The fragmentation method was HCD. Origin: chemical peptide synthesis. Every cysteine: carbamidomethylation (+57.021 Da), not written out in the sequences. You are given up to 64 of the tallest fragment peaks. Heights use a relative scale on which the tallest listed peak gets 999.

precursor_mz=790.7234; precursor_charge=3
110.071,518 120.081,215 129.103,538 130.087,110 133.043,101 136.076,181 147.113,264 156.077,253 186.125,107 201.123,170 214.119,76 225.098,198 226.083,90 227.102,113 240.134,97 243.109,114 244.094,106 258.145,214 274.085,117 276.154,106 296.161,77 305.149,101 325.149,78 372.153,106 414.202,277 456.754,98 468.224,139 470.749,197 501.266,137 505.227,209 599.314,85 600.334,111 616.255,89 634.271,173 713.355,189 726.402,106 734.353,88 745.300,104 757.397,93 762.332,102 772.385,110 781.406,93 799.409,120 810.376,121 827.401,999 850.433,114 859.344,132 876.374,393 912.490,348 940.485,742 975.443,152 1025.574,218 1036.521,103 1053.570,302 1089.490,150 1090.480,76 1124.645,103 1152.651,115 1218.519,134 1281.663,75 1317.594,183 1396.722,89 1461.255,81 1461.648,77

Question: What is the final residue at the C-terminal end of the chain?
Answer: Lysine, written K.

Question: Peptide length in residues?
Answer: Peptide length = 20 residues.

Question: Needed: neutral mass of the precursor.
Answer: 2369.148 Da, calculated as (m/z − 1.00728) × 3.

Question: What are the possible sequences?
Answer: EERALNNLIVENVNQENDEK
Estimated probability: 0.99

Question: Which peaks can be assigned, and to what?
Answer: 147.113: y1 +K, 276.154: y2 +E, 505.227: y4 +ND, 634.271: y5 +E, 762.332: y6 +Q, 876.374: y7 +N, 975.443: y8 +V, 1089.490: y9 +N, 1218.519: y10 +E, 1317.594: y11 +V, 772.385: y13++ +LI, 599.314: b5, 713.355: b6 +N, 827.401: b7 +N, 414.202: b7++, 940.485: b8 +L, 470.749: b8++, 1053.570: b9 +I, 1152.651: b10 +V, 1281.663: b11 +E, 129.103: y1-H2O, 130.087: y1-NH3, 258.145: y2-H2O, 616.255: y5-H2O, 745.300: y6-NH3, 859.344: y7-NH3, 468.224: b4-H2O, 810.376: b7-NH3, 799.409: a7, 912.490: a8, 1025.574: a9, 1124.645: a10, 186.125: NV-CO internal, 214.119: NV internal, 226.083: EN-H2O internal, 243.109: NQ internal, 244.094: EN internal, 372.153: NQE internal

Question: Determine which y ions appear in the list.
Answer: y1, y2, y4, y5, y6, y7, y8, y9, y10, y11 and y13.

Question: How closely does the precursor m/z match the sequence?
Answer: The mass error is +1.0 ppm, as the calculated m/z is 790.7226.